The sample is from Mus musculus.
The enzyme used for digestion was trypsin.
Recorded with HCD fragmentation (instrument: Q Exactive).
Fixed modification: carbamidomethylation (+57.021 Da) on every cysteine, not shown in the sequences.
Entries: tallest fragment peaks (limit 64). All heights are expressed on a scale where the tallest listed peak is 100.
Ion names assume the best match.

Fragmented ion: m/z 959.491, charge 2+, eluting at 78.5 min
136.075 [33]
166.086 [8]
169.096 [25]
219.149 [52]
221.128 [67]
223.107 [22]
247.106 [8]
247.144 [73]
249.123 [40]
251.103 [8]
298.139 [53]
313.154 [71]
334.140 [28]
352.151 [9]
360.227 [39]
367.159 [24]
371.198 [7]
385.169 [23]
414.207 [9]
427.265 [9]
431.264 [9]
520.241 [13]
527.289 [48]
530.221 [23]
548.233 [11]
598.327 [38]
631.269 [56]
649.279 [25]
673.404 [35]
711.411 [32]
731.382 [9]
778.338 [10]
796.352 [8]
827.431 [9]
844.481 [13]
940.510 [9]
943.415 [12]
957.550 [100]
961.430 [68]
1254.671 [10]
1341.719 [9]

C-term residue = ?
That is phenylalanine (F).

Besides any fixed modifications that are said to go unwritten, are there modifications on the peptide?
Yes. Reportable: a diglycine remnant of ubiquitin on K5.

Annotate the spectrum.
166.09 y1+; 313.15 y2+; 414.21 y3+; 961.43 y8+; 247.14 b2+; 360.23 b3+; 431.26 b4+; 673.40 b5+; 957.55 b8+; 1254.67 b11+; 1341.72 b12+; 943.42 y8-H2O+; 827.43 b7-NH3+; 219.15 a2+; 169.10 int. PA; 221.13 int. TF-CO; 223.11 int. SY-CO; 249.12 int. TF; 251.10 int. SY; 298.14 int. PAE; 334.14 int. SYT-H2O; 352.15 int. SYT; 385.17 int. PAES; 427.27 int. LAK[GG]; 548.23 int. PAESY; 649.28 int. PAESYT; 136.08 imm Y

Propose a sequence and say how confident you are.
VFLAK[GG]GNIPAESYTFF, probability 0.99